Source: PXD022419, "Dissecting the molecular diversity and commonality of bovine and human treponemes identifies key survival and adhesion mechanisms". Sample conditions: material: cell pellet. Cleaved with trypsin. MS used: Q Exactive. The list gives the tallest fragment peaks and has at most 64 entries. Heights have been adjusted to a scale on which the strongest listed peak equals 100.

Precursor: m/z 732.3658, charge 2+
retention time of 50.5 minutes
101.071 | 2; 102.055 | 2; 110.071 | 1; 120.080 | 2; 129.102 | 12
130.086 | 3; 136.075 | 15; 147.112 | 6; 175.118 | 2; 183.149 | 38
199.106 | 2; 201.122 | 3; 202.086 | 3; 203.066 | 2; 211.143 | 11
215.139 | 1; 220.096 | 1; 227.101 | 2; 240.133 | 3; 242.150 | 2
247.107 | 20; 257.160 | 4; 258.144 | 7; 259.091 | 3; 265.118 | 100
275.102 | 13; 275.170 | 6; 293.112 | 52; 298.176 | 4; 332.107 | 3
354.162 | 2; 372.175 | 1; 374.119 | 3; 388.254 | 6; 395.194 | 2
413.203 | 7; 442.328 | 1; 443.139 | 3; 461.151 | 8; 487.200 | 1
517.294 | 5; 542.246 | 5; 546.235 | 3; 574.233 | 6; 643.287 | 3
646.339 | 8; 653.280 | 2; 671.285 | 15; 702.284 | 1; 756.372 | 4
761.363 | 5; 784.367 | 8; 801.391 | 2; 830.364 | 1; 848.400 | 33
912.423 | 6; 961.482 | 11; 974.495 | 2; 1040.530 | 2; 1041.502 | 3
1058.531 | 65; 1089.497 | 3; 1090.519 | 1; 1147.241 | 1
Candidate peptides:
* EYIPISDEELQK (very high)
Chemical formula: C65H102N14O24
Precursor mass error: -1.4 ppm
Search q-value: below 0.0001
Protein match: Flagellar M-ring protein FliF (HMPREF9195_02248, A0AA87TE27)
Position in protein: 413-424
Peak annotations: a2 (265.118); y9 (1058.531); b2 (293.112); internal-IP-CO (183.149); y7 (848.400); internal-PISDEE (671.285); imm(Y) (136.075); b2-H2O (275.102); y1-H2O (129.102); y8 (961.482); internal-IP (211.143); y5 (646.339); internal-SDEE (461.151); internal-PISD (413.203); y2-NH3 (258.144); y3 (388.254); y1 (147.112); y2 (275.170); y4 (517.294); internal-PISDE (542.246); y6 (761.363); y2-H2O (257.160); internal-PIS (298.176); internal-SDE (332.107); y1-NH3 (130.086); y9-NH3 (1041.502); internal-DEE (374.119); internal-EE (259.091); internal-IS (201.122); imm(Q) (101.071); a1 (102.055); internal-SD (203.066); internal-LQ (242.150); y9-H2O (1040.530); internal-EEL-H2O (354.162); internal-DEEL (487.200); internal-EEL (372.175)